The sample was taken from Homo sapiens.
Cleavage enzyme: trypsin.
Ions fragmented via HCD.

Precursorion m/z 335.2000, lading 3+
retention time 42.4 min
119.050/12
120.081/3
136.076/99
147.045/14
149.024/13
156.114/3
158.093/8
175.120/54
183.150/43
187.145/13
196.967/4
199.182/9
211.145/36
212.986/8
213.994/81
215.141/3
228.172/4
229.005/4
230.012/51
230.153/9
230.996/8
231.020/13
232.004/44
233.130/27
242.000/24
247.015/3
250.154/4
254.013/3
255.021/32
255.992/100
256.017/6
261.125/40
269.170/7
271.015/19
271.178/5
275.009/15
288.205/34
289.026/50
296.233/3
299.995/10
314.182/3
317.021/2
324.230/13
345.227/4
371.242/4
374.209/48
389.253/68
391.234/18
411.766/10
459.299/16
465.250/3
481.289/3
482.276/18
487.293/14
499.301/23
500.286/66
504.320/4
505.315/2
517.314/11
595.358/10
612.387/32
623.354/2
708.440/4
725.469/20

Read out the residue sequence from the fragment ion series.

A precursor at m/z 335.2000 with charge 3+ means a neutral mass of 1002.578 Da.

With water plus a proton (19.018) as the starting point, the y ladder from the C-terminus reads:
y1 175.120: +156.102 = R
y2 288.205: +113.085 = L/I
y3 389.253: +101.048 = T
y4 517.314: +128.061 = Q
Remainder from the last y ion to MH+: 486.27 = residues not identified by this step

From the N-terminus, the b series, with one proton (1.007) as its origin:
b2 261.125: +260.118 = a gap that may be L/I + M(+15.99), or P + Y (this step gives no order)
b3 374.209: +113.084 = L/I
b4 487.293: +113.084 = L/I

From these steps alone: [260.118 Da]LLQTLR. Each L may be isoleucine.

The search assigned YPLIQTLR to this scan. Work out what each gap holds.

260.118 Da is YP, whose residues add up to 260.116.
Total: 1002.586 Da calculated, 1002.578 Da from the precursor.

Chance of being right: 90%
Peak identities: 136.076 -> immonium Y | 158.093 -> y1-NH3 | 175.120 -> y1 | 183.150 -> internal-PL-CO | 187.145 -> internal-TL-CO | 211.145 -> internal-PL | 215.141 -> internal-TL | 233.130 -> a2 | 250.154 -> y4-H2O^2 | 261.125 -> b2 | 271.178 -> y2-NH3 | 288.205 -> y2 | 324.230 -> internal-PLI | 371.242 -> y3-H2O | 374.209 -> b3 | 389.253 -> y3 | 411.766 -> y7-H2O^2 | 459.299 -> a4 | 487.293 -> b4 | 499.301 -> y4-H2O | 500.286 -> y4-NH3 | 517.314 -> y4 | 612.387 -> y5-H2O | 725.469 -> y6-H2O